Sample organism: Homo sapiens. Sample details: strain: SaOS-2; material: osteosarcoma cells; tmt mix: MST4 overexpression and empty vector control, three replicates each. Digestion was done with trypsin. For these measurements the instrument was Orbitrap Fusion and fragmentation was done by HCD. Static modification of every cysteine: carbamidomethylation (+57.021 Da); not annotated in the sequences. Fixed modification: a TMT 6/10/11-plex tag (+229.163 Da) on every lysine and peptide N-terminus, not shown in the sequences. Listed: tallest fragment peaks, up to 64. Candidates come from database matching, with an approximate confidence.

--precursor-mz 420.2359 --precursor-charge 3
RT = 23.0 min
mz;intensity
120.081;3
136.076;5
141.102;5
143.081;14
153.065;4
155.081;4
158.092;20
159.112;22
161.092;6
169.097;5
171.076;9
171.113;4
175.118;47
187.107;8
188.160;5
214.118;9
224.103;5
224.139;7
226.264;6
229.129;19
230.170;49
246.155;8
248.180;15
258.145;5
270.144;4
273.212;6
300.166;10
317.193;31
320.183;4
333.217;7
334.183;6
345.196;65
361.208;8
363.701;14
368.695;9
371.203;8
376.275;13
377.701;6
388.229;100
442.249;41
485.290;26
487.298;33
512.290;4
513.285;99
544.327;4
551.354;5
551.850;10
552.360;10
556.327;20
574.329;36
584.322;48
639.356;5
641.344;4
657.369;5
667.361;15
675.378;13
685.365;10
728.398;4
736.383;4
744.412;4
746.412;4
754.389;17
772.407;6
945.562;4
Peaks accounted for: 141.102 int(PA-CO); 143.081 int(AA); 158.092 y1-NH3; 159.112 int(SV-CO); 169.097 int(PA); 171.113 int(VA); 175.118 y1; 187.107 int(SV); 214.118 int(AAA); 229.129 y2-NH3; 230.170 intact tag; 246.155 y2; 258.145 int(SVA); 300.166 y3-NH3; 317.193 y3; 345.196 b1; 371.203 y4-NH3; 388.229 y4; 442.249 b2; 485.290 a3; 487.298 y5; 513.285 b3; 556.327 a4; 574.329 y6; 584.322 b4; 657.369 y7-H2O; 667.361 b5-H2O; 675.378 y7; 685.365 b5; 728.398 y8-H2O; 744.412 a6; 746.412 y8; 754.389 b6-H2O; 772.407 b6
Proposed sequence: DPAATSVAAAR
Certainty: firm, 99%
Chemical formula: C50[13C]4H92N15[15N]O18
Theoretical neutral mass: 1257.6880 Da
Intensity explained: 81%
Cleavages seen: 10 of 10
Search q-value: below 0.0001
From protein: Ubiquitin-conjugating enzyme E2 C (UBE2C, O00762)
Position in protein: 7-17
Species: Homo sapiens
Order not shown by the fragments: none